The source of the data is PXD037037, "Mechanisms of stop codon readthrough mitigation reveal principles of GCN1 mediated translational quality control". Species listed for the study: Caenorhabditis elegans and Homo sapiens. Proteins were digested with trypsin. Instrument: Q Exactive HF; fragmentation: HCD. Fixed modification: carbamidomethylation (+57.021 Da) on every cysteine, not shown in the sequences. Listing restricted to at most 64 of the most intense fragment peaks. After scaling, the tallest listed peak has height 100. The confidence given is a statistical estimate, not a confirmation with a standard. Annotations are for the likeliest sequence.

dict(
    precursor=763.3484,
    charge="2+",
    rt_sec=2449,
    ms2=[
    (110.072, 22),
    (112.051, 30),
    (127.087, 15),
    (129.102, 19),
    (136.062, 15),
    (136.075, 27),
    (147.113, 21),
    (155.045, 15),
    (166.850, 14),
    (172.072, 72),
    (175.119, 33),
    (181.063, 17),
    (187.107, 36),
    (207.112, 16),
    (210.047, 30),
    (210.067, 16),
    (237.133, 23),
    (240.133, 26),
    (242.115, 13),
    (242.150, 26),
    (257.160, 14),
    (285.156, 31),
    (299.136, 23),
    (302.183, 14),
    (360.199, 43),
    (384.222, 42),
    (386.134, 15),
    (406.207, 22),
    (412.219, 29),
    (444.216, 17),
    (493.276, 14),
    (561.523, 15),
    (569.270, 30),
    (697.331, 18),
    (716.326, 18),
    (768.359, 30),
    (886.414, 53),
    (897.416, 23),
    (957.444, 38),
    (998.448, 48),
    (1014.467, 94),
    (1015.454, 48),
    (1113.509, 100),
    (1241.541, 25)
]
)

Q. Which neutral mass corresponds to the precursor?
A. Applying (m/z − 1.00728) × 2 yields 1524.682 Da.

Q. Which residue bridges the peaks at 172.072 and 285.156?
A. The gap equals 113.084 and corresponds to leucine or isoleucine (L/I), which has a residue mass of 113.084.

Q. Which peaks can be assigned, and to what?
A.
175.119  y1
406.207  y4
569.270  y5
697.331  y6
768.359  y7
897.416  y8
998.448  y9
1241.541  y11
172.072  b2
285.156  b3
957.444  b9
155.045  b2-NH3
257.160  a3
136.075  Imm-Y

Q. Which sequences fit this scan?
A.
1. GNIQDTEAQYGSSR: 99%

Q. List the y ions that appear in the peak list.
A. y1, y4, y5, y6, y7, y8, y9 and y11.